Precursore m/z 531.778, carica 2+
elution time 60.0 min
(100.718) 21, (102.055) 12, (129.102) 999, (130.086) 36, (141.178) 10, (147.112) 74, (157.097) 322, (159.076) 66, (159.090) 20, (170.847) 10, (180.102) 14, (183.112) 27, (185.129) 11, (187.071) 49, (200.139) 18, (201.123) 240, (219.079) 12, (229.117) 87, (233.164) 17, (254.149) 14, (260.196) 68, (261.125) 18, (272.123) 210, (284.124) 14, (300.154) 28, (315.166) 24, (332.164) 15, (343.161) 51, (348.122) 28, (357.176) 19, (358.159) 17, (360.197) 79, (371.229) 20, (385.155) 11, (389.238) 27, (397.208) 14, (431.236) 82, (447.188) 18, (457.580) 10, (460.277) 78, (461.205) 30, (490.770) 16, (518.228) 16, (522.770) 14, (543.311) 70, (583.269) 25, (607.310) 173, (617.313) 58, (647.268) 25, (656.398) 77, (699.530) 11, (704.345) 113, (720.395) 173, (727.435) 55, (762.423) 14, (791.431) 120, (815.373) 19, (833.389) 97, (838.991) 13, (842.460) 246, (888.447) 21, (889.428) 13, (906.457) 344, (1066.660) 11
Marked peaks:
  129.10 a2
  906.46 y8
  157.10 b2
  842.46 y8-CH4SO
  272.12 b3
  720.40 y6
  607.31 y5
  791.43 y7
  460.28 y4
  656.40 y6-CH4SO
  147.11 y1
  543.31 y5-CH4SO
  260.20 y2
  159.08 DA-CO internal
  727.44 y7-CH4SO
  343.16 b4
  187.07 DA internal
  130.09 y1-NH3
  461.21 LM(+15.99)AE internal
  300.15 DAL internal
  348.12 M(+15.99)AE internal
  389.24 y3
  315.17 a4
  888.45 y8-H2O
  371.23 y3-H2O
  261.13 LM(+15.99) internal
  447.19 DALM(+15.99) internal
  332.16 ALM(+15.99) internal
  522.77 precursor-H2O 2+
  889.43 y8-NH3
  219.08 M(+15.99)A internal
  102.06 Imm-E
  185.13 AL internal
Best hit: GVDALM(+15.99)AELK
Estimated confidence: 0.99
Modified residues: oxidation on M6 | Share of listed intensity explained: 75% | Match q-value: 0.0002 | Precursor neutral mass: 1061.541 Da | Residues the ladder does not order: G1-V2

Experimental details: The sample originates from Marchantia polymorpha. Sample conditions: run type: fraction series; material: thallus with rhizoids; pooled conditions: Tak-1, Tak-2, Mpfer-1, Mpmri-1; extract: strong cation exchange fractionation; fraction: SCX fraction 5. Digested with trypsin. Measured on Q Exactive Plus (HCD).